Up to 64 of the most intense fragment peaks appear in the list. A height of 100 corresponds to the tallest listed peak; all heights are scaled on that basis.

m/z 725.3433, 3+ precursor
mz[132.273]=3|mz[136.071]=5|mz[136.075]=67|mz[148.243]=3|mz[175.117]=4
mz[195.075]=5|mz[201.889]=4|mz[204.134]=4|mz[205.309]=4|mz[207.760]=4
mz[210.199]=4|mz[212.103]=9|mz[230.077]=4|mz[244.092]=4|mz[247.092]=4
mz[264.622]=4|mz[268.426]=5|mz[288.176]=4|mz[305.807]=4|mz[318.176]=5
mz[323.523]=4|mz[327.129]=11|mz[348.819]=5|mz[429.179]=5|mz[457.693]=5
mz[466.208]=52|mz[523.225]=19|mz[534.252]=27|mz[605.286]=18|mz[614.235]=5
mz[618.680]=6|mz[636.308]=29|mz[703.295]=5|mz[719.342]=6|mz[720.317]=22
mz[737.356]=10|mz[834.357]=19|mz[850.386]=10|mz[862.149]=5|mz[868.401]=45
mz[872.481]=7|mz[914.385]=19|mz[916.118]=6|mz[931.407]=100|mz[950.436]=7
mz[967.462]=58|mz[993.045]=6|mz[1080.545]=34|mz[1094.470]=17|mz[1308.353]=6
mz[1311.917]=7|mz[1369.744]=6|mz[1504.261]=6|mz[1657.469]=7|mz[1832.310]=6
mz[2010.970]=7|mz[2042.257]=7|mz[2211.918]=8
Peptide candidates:
1. NAAEHITMVLYPNDASENGK	99%
Mods: none | Molecular formula: C92H144N26O33S | Explained intensity: 78% | Bond coverage: 13 of 19 | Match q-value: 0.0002 | Order taken from the database: N1-H5, S16-E17, G19-K20
Explained peaks:
mz[132.273]=3 "unknown"|mz[136.071]=5 "unknown"|mz[136.075]=67 "imm Y"|mz[148.243]=3 "unknown"|mz[175.117]=4 "unknown"
mz[195.075]=5 "unknown"|mz[201.889]=4 "unknown"|mz[204.134]=4 "y2"|mz[205.309]=4 "unknown"|mz[207.760]=4 "unknown"
mz[210.199]=4 "unknown"|mz[212.103]=9 "internal-PN"|mz[230.077]=4 "internal-ND"|mz[244.092]=4 "internal-EN"|mz[247.092]=4 "unknown"
mz[264.622]=4 "unknown"|mz[268.426]=5 "unknown"|mz[288.176]=4 "unknown"|mz[305.807]=4 "unknown"|mz[318.176]=5 "y3"
mz[323.523]=4 "unknown"|mz[327.129]=11 "internal-PND"|mz[348.819]=5 "unknown"|mz[429.179]=5 "unknown"|mz[457.693]=5 "y9-NH3++"
mz[466.208]=52 "y9++"|mz[523.225]=19 "b5"|mz[534.252]=27 "y5"|mz[605.286]=18 "y6"|mz[614.235]=5 "unknown"
mz[618.680]=6 "unknown"|mz[636.308]=29 "b6"|mz[703.295]=5 "y7-NH3"|mz[719.342]=6 "y13++"|mz[720.317]=22 "y7"
mz[737.356]=10 "b7"|mz[834.357]=19 "y8"|mz[850.386]=10 "b8-H2O"|mz[862.149]=5 "unknown"|mz[868.401]=45 "b8"
mz[872.481]=7 "unknown"|mz[914.385]=19 "y9-NH3"|mz[916.118]=6 "unknown"|mz[931.407]=100 "y9"|mz[950.436]=7 "b9-NH3"
mz[967.462]=58 "b9"|mz[993.045]=6 "unknown"|mz[1080.545]=34 "b10"|mz[1094.470]=17 "y10"|mz[1308.353]=6 "unknown"
mz[1311.917]=7 "unknown"|mz[1369.744]=6 "unknown"|mz[1504.261]=6 "unknown"|mz[1657.469]=7 "unknown"|mz[1832.310]=6 "unknown"
mz[2010.970]=7 "unknown"|mz[2042.257]=7 "unknown"|mz[2211.918]=8 "unknown"

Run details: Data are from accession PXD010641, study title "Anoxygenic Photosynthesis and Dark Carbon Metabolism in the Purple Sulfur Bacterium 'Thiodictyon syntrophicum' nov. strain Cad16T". The origin of the sample is Candidatus Thiodictyon syntrophicum str. Cad16. Proteolysis was carried out with trypsin. Instrument used: Q Exactive. Fragmentation used: HCD.